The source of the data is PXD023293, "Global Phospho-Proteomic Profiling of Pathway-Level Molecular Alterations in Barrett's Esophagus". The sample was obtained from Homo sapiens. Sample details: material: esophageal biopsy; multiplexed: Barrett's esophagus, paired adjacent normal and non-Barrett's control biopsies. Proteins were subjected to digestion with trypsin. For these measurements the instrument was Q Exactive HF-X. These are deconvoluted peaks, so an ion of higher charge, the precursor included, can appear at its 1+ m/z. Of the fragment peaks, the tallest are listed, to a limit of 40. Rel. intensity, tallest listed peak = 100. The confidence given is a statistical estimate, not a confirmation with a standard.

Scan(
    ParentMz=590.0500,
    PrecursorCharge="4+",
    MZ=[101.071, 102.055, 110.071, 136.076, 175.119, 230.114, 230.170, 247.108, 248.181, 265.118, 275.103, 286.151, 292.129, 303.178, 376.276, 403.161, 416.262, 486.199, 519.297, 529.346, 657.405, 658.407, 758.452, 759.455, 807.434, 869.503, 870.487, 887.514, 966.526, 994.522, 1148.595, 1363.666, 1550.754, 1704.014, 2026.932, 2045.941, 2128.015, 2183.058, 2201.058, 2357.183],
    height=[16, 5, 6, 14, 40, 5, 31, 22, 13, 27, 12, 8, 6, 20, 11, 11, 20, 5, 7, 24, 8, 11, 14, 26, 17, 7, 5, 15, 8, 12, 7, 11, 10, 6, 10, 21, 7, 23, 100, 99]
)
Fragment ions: 175.119 y1; 230.170 tag ion; 807.434 y4; 966.526 a4; 994.522 b4; 1148.595 b6; 1363.666 y10; 1550.754 b10; 2183.058 b13; 2357.183 parent
Rank 1: [TMT6plex]-C[Carbamidomethyl]SC[Carbamidomethyl]K[TMT6plex]PGVMGDK[TMT6plex]C[Carbamidomethyl]DR
How sure: strong, 90%
Molecular formula: C87[13C]12H168N25[15N]3O29S4; Mass error: -0.8 ppm; Share of listed intensity explained: 36%; Bonds covered: 4 of 13; Protein match: Laminin subunit gamma-1 (LAMC1, P11047); Residues: 416-429; Precursor neutral mass: 2356.171 Da; Order not shown by the fragments: C1-K4, P5-G6, V7-D10, K11-D13